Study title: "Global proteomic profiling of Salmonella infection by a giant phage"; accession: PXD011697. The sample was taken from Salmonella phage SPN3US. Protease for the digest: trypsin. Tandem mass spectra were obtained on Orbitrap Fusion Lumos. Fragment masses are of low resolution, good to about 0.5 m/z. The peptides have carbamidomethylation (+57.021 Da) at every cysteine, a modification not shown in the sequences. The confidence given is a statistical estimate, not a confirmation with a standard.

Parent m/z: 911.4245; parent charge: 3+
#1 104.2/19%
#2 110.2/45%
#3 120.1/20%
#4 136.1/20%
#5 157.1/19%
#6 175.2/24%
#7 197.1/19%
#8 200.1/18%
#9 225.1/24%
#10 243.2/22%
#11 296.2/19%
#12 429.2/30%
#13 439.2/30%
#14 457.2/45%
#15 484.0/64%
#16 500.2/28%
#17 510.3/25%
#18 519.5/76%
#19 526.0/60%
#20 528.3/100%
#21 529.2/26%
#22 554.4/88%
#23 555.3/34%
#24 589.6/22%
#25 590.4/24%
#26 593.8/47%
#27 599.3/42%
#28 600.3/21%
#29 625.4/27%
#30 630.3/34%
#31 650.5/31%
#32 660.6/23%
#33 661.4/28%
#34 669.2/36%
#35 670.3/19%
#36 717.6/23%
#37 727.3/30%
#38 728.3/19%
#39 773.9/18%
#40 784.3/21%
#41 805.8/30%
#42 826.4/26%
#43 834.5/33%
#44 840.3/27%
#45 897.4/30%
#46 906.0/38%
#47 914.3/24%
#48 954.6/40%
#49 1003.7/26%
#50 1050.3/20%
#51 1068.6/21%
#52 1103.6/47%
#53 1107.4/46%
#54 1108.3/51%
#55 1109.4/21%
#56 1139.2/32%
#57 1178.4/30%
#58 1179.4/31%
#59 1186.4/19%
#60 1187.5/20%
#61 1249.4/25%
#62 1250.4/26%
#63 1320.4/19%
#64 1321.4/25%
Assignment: TMSHAAQVASAMILAAAGHEDDFMTR
Confidence: 99%
Molecular formula: C114H182N34O38S3; Calculated mass: 2731.2516 Da; Explained intensity: 53%; Bonds covered: 16 of 25; Source protein: Putative major capsid protein (SPN3US_0075, G5DEG8); Taxon: Salmonella phage; Neutral mass: 2731.252 Da
Annotation:
#1 104.2/19% = none
#2 110.2/45% = Imm-H
#3 120.1/20% = Imm-F
#4 136.1/20% = none
#5 157.1/19% = y1-18
#6 175.2/24% = y1
#7 197.1/19% = none
#8 200.1/18% = none
#9 225.1/24% = none
#10 243.2/22% = none
#11 296.2/19% = none
#12 429.2/30% = none
#13 439.2/30% = b4-18
#14 457.2/45% = b4
#15 484.0/64% = none
#16 500.2/28% = a5
#17 510.3/25% = b5-18 or y14-18^3
#18 519.5/76% = none
#19 526.0/60% = y8^2
#20 528.3/100% = b11^2 or b5
#21 529.2/26% = none
#22 554.4/88% = y4 or y9^2
#23 555.3/34% = none
#24 589.6/22% = none
#25 590.4/24% = none
#26 593.8/47% = b12^2
#27 599.3/42% = b6
#28 600.3/21% = b6 13C
#29 625.4/27% = y11^2
#30 630.3/34% = none
#31 650.5/31% = b13^2
#32 660.6/23% = none
#33 661.4/28% = none
#34 669.2/36% = y5
#35 670.3/19% = y5 13C
#36 717.6/23% = y13^2
#37 727.3/30% = b7
#38 728.3/19% = none
#39 773.9/18% = y14^2
#40 784.3/21% = y6
#41 805.8/30% = none
#42 826.4/26% = b8
#43 834.5/33% = none
#44 840.3/27% = none
#45 897.4/30% = b9
#46 906.0/38% = none
#47 914.3/24% = none
#48 954.6/40% = none
#49 1003.7/26% = y19^2
#50 1050.3/20% = y8
#51 1068.6/21% = none
#52 1103.6/47% = none
#53 1107.4/46% = y9
#54 1108.3/51% = none
#55 1109.4/21% = none
#56 1139.2/32% = none
#57 1178.4/30% = y10
#58 1179.4/31% = none
#59 1186.4/19% = b12
#60 1187.5/20% = none
#61 1249.4/25% = y11
#62 1250.4/26% = y24^2
#63 1320.4/19% = y12
#64 1321.4/25% = none